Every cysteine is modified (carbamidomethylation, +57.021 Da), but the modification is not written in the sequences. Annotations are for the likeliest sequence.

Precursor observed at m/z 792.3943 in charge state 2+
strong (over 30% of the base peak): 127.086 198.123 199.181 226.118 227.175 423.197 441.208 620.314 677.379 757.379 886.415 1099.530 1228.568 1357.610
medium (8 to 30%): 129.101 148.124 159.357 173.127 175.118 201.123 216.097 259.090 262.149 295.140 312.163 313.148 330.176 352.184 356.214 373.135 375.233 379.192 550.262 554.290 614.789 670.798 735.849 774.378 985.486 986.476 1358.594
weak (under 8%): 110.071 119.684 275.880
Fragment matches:
y(1): 175.118
y(2): 262.149
y(3): 375.233
y(5): 620.314
y(6): 757.379
y(6)(2+): 379.192
y(7): 886.415
y(8): 985.486
y(9): 1099.530
y(9)(2+): 550.262
y(10): 1228.568
y(10)(2+): 614.789
y(11): 1357.610
y(12)(2+): 735.849
b(2): 227.175
b(3): 356.214
y(11)-17(2+): 670.798
a(2): 199.181
int IS-28: 173.127
int IS: 201.123
int EE: 259.090
int EEN: 373.135
Imm-H: 110.071
Best match: LLEENVEHNMISR - high
PTMs: none | Chemical formula: C66H110N20O23S | Bonds covered: 11 of 12 | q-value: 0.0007 | Stretches of unproven order: N9-M10

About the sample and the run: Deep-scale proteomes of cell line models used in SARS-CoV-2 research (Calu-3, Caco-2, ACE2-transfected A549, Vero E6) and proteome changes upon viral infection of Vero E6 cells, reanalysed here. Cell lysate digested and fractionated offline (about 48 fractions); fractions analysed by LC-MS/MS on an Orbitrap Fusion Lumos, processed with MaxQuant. Digestion of the proteins employed trypsin. The instrument was Orbitrap Fusion Lumos.